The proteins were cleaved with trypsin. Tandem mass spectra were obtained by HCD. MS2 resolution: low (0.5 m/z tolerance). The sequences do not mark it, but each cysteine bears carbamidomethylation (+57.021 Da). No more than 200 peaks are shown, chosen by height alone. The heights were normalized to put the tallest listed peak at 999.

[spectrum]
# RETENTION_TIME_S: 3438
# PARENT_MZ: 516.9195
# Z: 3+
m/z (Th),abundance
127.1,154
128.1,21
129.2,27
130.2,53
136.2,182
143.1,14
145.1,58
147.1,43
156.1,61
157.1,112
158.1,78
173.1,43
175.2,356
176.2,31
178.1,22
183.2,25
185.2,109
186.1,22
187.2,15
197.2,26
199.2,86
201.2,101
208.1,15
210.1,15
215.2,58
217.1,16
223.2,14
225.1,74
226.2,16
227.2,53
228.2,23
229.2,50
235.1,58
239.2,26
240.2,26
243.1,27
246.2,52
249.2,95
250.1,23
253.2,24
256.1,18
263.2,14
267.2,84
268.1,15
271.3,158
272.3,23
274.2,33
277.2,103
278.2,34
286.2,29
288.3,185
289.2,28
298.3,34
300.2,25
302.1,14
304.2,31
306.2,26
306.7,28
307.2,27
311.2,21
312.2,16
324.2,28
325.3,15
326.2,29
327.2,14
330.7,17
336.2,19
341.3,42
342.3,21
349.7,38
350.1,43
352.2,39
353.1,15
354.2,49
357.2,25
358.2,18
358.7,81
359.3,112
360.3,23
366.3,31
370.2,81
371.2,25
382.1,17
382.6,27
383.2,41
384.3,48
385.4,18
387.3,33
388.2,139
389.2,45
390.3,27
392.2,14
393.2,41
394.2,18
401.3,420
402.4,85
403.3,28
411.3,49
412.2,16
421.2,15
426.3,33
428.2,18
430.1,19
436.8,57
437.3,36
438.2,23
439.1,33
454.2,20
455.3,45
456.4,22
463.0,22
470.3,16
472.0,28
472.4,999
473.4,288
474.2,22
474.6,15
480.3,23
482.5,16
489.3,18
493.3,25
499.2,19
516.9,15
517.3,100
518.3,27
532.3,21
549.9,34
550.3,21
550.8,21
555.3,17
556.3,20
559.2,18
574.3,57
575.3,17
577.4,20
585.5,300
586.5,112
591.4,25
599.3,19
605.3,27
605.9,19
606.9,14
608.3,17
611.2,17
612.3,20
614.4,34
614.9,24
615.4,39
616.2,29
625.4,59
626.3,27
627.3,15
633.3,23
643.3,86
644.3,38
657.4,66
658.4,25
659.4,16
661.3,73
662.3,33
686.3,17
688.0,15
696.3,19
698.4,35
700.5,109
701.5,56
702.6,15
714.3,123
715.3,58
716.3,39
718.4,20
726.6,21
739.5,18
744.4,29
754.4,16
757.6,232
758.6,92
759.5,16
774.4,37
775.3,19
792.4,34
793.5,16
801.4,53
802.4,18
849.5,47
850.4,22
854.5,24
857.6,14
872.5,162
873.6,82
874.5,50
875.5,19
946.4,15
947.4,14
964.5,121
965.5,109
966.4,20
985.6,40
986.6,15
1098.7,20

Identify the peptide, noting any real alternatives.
{"YSHEGSMGDIALLR": "very strong, 99%"}

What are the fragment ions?
472.4 y4 | 401.3 y3 | 175.2 y1 | 585.5 y5 | 473.4 y4 isotope | 757.6 y7 | 288.3 y2 | 136.2 imm. Y | 271.3 y2-NH3 | 388.2 b3 | 964.5 b9 | 157.1 y1-H2O | 586.5 y5 isotope | 700.5 y6 | 201.2 y3++ | 758.6 y7 isotope | 643.3 b6-H2O | 402.4 y3 isotope | 370.2 b3-H2O | 661.3 b6 | 574.3 b5 | 701.5 y6 isotope | 849.5 b8 | 389.2 b3 isotope | 644.3 b6-H2O isotope | 792.4 b7 | 662.3 b6 isotope | 371.2 b3-H2O isotope | 850.4 b8 isotope | 556.3 b5-H2O | 575.3 b5 isotope | 793.5 b7 isotope